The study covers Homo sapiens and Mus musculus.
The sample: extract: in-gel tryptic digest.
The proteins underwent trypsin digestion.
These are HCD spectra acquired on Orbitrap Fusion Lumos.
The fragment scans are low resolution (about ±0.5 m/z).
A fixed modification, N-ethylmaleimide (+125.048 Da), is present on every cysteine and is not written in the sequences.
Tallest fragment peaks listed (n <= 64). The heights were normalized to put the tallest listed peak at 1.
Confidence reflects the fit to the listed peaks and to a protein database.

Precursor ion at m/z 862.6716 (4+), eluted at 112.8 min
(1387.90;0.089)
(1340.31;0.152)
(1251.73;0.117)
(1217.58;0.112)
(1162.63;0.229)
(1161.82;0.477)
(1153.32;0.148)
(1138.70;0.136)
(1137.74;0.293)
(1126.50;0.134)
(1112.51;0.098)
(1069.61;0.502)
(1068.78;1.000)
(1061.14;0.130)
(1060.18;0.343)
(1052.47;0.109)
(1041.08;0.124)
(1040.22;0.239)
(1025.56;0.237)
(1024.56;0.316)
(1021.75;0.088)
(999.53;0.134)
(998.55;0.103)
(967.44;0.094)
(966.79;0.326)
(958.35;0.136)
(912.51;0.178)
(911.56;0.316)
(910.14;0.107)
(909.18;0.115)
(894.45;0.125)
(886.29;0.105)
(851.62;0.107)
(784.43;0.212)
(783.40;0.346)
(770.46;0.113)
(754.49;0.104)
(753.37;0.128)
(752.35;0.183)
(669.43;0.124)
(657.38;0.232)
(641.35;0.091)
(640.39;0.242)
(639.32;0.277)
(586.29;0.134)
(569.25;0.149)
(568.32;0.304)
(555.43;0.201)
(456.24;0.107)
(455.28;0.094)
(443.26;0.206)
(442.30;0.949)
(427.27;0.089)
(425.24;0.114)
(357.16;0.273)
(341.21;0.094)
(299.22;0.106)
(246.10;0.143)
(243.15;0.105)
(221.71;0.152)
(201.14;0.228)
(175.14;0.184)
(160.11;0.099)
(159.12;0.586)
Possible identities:
1. ETGANLAICQWGFDDEANHLLLQNNLPAVR, secure
Mods: only the fixed ones
Elemental formula: C151H231N43O48S
Bonds covered: 19 of 29
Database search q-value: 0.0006
Protein match: T-complex protein 1 subunit epsilon (CCT5, P48643)
Taxon: Homo sapiens
Precursor neutral mass: 3446.657 Da
Ion assignments: y19++ (1068.78), y4 (442.30), imm. W (159.12), y20++ (1161.82), y7 (783.40), y17++ (966.79), y8 (911.56), y9 (1024.56), b6-H2O or y15+++ (568.32), y10 (1137.74), b7-H2O (639.32), y18++ (1040.22), y9 iso1 (1025.56), b7 (657.38), y7 iso1 (784.43), y4 iso1 (443.26), y5 (555.43), y1 (175.14), b8-H2O (752.35), y8 iso1 (912.51), y4++ (221.71), y10 iso1 (1138.70), b10 (1126.50), b6 (586.29), y6 (669.43), y16++ (909.18), y4-NH3 (425.24), b8 (770.46), b5-NH3 or y8++ (456.24), y15++ (851.62), b9 (998.55), b5-H2O (455.28), b4-H2O (341.21), y12 (1387.90)